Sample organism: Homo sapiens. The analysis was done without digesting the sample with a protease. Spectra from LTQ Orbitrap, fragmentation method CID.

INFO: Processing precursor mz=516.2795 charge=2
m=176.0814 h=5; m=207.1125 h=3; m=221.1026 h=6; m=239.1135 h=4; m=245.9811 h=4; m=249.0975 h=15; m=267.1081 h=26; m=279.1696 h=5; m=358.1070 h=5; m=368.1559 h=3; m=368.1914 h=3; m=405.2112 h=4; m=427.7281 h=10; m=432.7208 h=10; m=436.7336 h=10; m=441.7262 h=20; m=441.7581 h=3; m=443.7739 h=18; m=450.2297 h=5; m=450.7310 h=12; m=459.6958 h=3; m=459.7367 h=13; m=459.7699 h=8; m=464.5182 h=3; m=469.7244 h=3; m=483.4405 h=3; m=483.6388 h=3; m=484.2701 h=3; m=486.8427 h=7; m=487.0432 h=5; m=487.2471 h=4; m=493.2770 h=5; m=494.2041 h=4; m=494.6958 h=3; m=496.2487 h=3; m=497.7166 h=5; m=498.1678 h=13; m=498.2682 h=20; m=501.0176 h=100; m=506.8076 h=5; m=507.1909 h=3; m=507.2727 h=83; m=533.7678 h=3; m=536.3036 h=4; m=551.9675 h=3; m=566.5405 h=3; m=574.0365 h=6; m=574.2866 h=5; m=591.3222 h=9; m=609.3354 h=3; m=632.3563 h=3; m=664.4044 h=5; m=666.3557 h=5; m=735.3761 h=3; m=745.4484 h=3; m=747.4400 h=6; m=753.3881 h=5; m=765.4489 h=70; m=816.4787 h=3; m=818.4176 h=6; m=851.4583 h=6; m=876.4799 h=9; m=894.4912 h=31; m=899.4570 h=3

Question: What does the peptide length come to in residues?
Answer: 9 residues long.

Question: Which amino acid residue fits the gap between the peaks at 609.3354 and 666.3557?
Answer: A gap of 57.0203 fits glycine (G), residue mass 57.0215.

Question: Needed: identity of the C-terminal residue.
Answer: Residue: leucine or isoleucine (L/I).

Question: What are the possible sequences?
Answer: HETKIGSFL [very strong, 99%]

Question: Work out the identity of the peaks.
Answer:
279.17 y2+ +FL
536.30 y5+ +IGS
664.40 y6+ +K
765.45 y7+ +T
894.49 y8+ +E
267.11 b2+ +HE
368.16 b3+ +T
496.25 b4+ +K
609.34 b5+ +I
666.36 b6+ +G
753.39 b7+ +S
450.73 b8++ +F
405.21 y4-H2O+
747.44 y7-H2O+
876.48 y8-H2O+
249.10 b2-H2O+
591.32 b5-H2O+
735.38 b7-H2O+
368.19 b7-H2O++
441.73 b8-H2O++
239.11 a2+
507.27 precursor-H2O++

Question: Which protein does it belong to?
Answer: Centrosomal protein 43 (CEP43, O95684), residues 222 to 230.

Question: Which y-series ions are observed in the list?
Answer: y2, y5, y6, y7 and y8.

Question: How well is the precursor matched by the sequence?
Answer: The error is -0.3 ppm, given a calculated m/z of 516.2796.